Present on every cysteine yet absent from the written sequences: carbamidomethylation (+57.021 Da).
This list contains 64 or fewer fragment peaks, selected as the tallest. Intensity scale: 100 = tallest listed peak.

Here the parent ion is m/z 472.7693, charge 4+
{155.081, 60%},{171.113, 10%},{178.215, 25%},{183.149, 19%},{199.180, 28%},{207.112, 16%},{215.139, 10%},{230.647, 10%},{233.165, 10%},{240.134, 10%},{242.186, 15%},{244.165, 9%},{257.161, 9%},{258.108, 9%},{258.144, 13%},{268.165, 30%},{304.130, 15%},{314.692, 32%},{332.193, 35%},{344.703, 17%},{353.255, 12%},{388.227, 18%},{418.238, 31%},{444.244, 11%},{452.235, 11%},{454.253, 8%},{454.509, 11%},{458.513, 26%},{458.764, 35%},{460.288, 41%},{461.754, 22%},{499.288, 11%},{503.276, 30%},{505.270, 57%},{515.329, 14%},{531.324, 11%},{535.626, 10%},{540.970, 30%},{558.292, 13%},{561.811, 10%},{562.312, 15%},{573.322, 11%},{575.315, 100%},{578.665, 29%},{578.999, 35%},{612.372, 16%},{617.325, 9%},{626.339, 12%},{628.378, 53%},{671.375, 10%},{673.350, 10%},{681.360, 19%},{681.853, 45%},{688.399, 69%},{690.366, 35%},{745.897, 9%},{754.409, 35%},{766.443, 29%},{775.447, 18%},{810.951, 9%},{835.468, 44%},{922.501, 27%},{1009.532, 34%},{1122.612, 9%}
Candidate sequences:
1) GPLLKQELSSFIDKGQK (secure, 99%)
Chemical formula: C85H142N22O26; Monoisotopic mass: 1887.0466 Da; Precursor mass error: +0.8 ppm; Explained intensity: 72%; Bond coverage: 14 of 16; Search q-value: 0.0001; Species: Macaca mulatta; Observed mass: 1887.048 Da; Residues whose order the peaks leave open: G15-K17
Peak labels:
ion	m/z
b(2)	155.081
y(4) 2+	230.647
int LK	242.186
y(2)-H2O	257.161
int QE	258.108
y(2)-NH3	258.144
b(3)	268.165
y(3)	332.193
y(6) 2+	344.703
y(7) 2+	418.238
y(16) 4+	458.513
y(16) 4+ iso1	458.764
y(4)	460.288
y(8) 2+	461.754
int LKQE	499.288
y(13) 3+	503.276
y(9) 2+	505.270
y(14) 3+	540.970
y(5)-NH3	558.292
y(10) 2+	561.811
y(5)	575.315
y(15) 3+	578.665
y(15) 3+ iso1	578.999
y(11)-H2O 2+	617.325
y(11) 2+	626.339
y(6)-NH3	671.375
y(12)-H2O 2+	681.360
y(12)-NH3 2+	681.853
y(6)	688.399
y(12) 2+	690.366
y(13)-NH3 2+	745.897
y(13) 2+	754.409
b(7)	766.443
y(14) 2+	810.951
y(7)	835.468
y(8)	922.501
y(9)	1009.532
y(10)	1122.612

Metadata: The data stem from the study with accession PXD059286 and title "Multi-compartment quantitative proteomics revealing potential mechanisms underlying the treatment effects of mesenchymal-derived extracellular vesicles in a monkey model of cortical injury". The sample under study is from Macaca mulatta. Sample details: material: depleted plasma; health: cortical injury of primary motor cortex; time: 14 days after injury (before second infusion). Digestion enzyme: trypsin. Instrument: Orbitrap Fusion Lumos, HCD.